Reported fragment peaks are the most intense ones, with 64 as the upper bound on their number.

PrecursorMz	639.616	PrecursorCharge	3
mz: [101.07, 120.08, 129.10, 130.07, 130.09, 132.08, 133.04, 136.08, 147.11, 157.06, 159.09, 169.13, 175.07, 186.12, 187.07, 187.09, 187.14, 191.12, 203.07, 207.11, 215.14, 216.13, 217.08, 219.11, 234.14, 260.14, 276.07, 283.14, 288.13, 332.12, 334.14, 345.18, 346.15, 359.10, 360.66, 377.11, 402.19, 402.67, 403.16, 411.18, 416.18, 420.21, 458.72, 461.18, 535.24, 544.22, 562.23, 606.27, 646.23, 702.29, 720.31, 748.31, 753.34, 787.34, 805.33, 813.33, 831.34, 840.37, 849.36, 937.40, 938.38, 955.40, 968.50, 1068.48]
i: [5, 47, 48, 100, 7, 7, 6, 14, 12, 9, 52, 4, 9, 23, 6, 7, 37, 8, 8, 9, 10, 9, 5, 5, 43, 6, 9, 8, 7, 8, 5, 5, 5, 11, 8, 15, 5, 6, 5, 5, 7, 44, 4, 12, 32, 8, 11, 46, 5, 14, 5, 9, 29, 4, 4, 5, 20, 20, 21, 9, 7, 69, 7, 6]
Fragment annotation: 120.08 [Imm-F], 129.10 [y1-H2O], 130.09 [y1-NH3], 133.04 [Imm-C(cam)], 147.11 [y1], 159.09 [Imm-W], 175.07 [internal N(+0.98)S-CO], 186.12 [b2], 187.07 [internal AD], 187.14 [internal TI-CO], 191.12 [internal FA-CO], 203.07 [internal N(+0.98)S], 215.14 [internal TI], 216.13 [y2-H2O], 217.08 [internal DT], 219.11 [internal FA], 234.14 [y2], 260.14 [internal TW-CO], 276.07 [internal C(+57.02)D], 288.13 [internal TW], 334.14 [internal FAD], 345.18 [y3-H2O], 346.15 [b3], 359.10 [internal C(+57.02)DT-H2O], 377.11 [internal C(+57.02)DT], 403.16 [internal DTW], 416.18 [b7-H2O^2], 420.21 [y4], 461.18 [b4], 535.24 [y5], 544.22 [b5-H2O], 562.23 [b5], 606.27 [y6], 748.31 [b6], 753.34 [y7], 831.34 [b7-H2O], 840.37 [y8], 849.36 [b7], 937.40 [y9-H2O], 955.40 [y9], 1068.48 [y10]
Matches:
  GKC(+57.02)DTWTIN(+0.98)SFADGESK (99%)
Mods: carbamidomethylation on C3 and deamidation on N9; Intensity explained: 75%

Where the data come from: The sample analysed here came from Salmo salar. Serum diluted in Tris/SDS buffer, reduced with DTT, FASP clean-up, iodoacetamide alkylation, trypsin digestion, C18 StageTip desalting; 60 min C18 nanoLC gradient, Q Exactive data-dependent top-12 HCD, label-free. Experimental condition: material: blood serum. enzyme=trypsin. These are HCD spectra acquired on Q Exactive.